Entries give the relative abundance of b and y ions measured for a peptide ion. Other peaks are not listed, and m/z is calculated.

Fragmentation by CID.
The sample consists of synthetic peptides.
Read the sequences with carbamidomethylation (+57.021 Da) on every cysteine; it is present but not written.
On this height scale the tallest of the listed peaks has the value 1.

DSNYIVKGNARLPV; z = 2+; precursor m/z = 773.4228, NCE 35
(726.426 1.00) (y7)
(715.909 0.71) (y13++)
(953.589 0.63) (y9)
(854.521 0.62) (y8)
(480.173 0.30) (b4)
(1066.673 0.20) (y10)
(666.357 0.18) (b12++)
(593.257 0.17) (b5)
(609.815 0.16) (b11++)
(669.404 0.11) (y6)
(1331.707 0.11) (b12)
(692.325 0.10) (b6)
(555.361 0.08) (y5)
(714.883 0.08) (b13++)
(317.109 0.07) (b3)
(672.393 0.07) (y12++)
(615.372 0.07) (y11++)
(1218.623 0.06) (b11)
(484.324 0.06) (y4)
(533.840 0.06) (y10++)
(877.441 0.04) (b8)
(991.484 0.03) (b9)
(427.764 0.03) (y8++)
(328.223 0.02) (y3)
(477.298 0.02) (y9++)
(1229.736 0.02) (y11)
(1062.521 0.01) (b10)
(820.420 0.01) (b7)
(439.224 0.01) (b8++)
(496.246 0.01) (b9++)
(1343.779 0.01) (y12)
(215.139 0.01) (y2)

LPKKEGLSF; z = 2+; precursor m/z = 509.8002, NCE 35
(453.258 1.00) (y8++)
(404.732 0.22) (y7++)
(808.456 0.10) (y7)
(427.261 0.09) (b8++)
(680.361 0.07) (y6)
(766.482 0.06) (b7)
(253.118 0.05) (y2)
(905.509 0.05) (y8)
(211.144 0.03) (b2)
(166.086 0.02) (y1)
(423.224 0.02) (y4)
(653.398 0.02) (b6)
(853.514 0.01) (b8)
(339.239 0.01) (b3)
(327.203 0.01) (b6++)
(383.745 0.01) (b7++)
(596.377 0.01) (b5)
(467.334 0.01) (b4)
(552.266 0.01) (y5)
(234.171 0.01) (b4++)

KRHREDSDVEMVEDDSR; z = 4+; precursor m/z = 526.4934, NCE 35
(692.325 1.00) (b11++)
(621.247 0.81) (y5)
(741.860 0.44) (b12++)
(626.805 0.40) (b10++)
(537.923 0.35) (b13+++)
(492.205 0.34) (y4)
(360.662 0.20) (y6++)
(418.206 0.14) (b10+++)
(720.316 0.13) (y6)
(426.182 0.13) (y7++)
(311.127 0.09) (y5++)
(614.608 0.08) (b15+++)
(576.265 0.07) (b14+++)
(377.178 0.07) (y3)
(262.151 0.07) (y2)
(512.750 0.06) (b8++)
(562.284 0.05) (b9++)
(806.381 0.04) (b13++)
(643.618 0.04) (b16+++)
(851.356 0.03) (y7)
(490.703 0.03) (y8++)
(175.119 0.02) (y1)
(342.169 0.02) (b8+++)
(246.606 0.02) (y4++)
(641.267 0.01) (y11++)
(375.192 0.01) (b9+++)
(561.237 0.01) (y14+++)
(707.406 0.01) (b5)
(422.262 0.01) (b3)
(578.363 0.01) (b4)
(354.207 0.01) (b5++)
(274.816 0.01) (b6+++)
(763.302 0.01) (y13++)
(822.433 0.01) (b6)
(285.203 0.01) (b2)
(841.352 0.01) (y14++)
(980.399 0.01) (y8)
(921.408 0.01) (b15++)
(909.465 0.01) (b7)
(193.459 0.01) (b4+++)
(1024.492 0.01) (b8)
(189.093 0.01) (y3++)
(1252.603 0.01) (b10)

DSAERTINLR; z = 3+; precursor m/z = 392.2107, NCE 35
(486.783 1.00) (y8++)
(386.743 0.42) (y6++)
(451.264 0.32) (y7++)
(402.246 0.31) (y3)
(203.066 0.11) (b2)
(175.119 0.10) (y1)
(403.146 0.06) (b4)
(288.203 0.06) (y2)
(530.299 0.03) (y9++)
(559.247 0.03) (b5)
(660.295 0.02) (b6)
(387.193 0.02) (b7++)
(330.651 0.02) (b6++)
(280.127 0.02) (b5++)
(515.330 0.02) (y4)
(274.103 0.01) (b3)
(258.169 0.01) (y4++)
(444.215 0.01) (b8++)
(616.378 0.01) (y5)
(201.627 0.01) (y3++)
(308.692 0.01) (y5++)
(773.379 0.01) (b7)
(772.479 0.01) (y6)